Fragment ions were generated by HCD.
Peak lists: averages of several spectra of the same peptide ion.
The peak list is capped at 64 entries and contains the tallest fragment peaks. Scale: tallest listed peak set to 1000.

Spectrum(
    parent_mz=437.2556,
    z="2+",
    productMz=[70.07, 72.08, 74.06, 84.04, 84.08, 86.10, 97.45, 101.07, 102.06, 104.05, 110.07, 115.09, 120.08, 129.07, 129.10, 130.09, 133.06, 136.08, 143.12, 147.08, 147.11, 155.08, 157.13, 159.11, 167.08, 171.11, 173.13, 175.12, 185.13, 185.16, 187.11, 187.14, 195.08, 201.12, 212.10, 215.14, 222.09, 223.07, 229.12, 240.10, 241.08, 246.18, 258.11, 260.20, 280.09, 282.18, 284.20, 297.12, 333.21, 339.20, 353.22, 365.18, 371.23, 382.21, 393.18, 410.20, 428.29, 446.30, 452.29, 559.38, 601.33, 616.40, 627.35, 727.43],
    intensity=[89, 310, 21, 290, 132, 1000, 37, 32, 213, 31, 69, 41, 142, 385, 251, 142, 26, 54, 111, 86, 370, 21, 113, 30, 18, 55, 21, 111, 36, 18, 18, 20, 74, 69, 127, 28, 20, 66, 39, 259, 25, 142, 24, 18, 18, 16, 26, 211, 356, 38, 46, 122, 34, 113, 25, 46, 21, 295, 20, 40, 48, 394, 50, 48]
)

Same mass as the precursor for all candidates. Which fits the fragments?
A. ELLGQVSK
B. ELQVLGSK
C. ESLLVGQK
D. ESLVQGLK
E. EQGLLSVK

Which one? E, EQGLLSVK.

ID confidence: confident, 99%
Fragment annotation: 86.10 is Imm-L/I, 616.40 is y_6, 147.11 is y_1, 333.21 is y_3, 72.08 is Imm-V, 446.30 is y_4, 84.04 is Imm-E-H2O, 240.10 is b_2-H2O, 129.10 is y_1-H2O, 102.06 is a_1, 297.12 is b_3-H2O, 246.18 is y_2, 130.09 is y_1-NH3, 84.08 is Imm-K-NH3, 143.12 is GL-CO internal, 201.12 is LS internal, 171.11 is GL internal, 727.43 is y_7-NH3, 410.20 is b_4-H2O, 559.38 is y_5, 371.23 is GLLS internal, 101.07 is Imm-Q, 159.11 is SV-CO internal, 215.14 is y_4-NH3(2+), 284.20 is GLL internal, 241.08 is b_2-NH3, 258.11 is b_2, 173.13 is LS-CO internal, 428.29 is y_4-H2O, 187.11 is SV internal